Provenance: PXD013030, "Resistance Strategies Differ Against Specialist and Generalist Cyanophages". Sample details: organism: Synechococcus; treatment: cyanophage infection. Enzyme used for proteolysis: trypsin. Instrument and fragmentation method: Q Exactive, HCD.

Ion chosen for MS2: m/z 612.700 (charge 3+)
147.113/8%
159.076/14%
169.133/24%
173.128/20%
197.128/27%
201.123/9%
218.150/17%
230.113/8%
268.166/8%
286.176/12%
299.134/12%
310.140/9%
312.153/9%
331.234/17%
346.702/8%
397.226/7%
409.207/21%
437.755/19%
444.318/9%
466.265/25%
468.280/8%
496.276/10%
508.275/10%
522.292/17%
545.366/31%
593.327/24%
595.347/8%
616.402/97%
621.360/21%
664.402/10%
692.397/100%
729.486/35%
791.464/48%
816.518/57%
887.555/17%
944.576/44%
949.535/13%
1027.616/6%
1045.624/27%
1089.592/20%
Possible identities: {"VPPDVLAVTGASLATLLAK": 0.99}
Elemental formula: C84H146N20O25
Theoretical neutral mass: 1835.0768 Da
Intensity explained: 89%
Backbone bonds with an ion: 16 of 18
Peak identities: 147.11 [y1]; 159.08 [int. TG]; 169.13 [a2]; 197.13 [b2]; 201.12 [y2-NH3]; 218.15 [y2]; 230.11 [int. TGA]; 268.17 [int. LAT-H2O]; 286.18 [int. LAT]; 310.14 [int. PPD]; 312.15 [int. PDV]; 331.23 [y3]; 409.21 [b4]; 444.32 [y4]; 496.28 [int. PDVLA]; 508.28 [b5]; 522.29 [int. PPDVL]; 545.37 [y5]; 593.33 [int. PPDVLA]; 595.35 [int. PDVLAV]; 616.40 [y6]; 621.36 [b6]; 664.40 [a7]; 692.40 [b7]; 729.49 [y7]; 791.46 [b8]; 816.52 [y8]; 887.56 [y9]; 944.58 [y10]; 949.54 [b10]; 1027.62 [y11-H2O]; 1045.62 [y11]; 1089.59 [b12-H2O]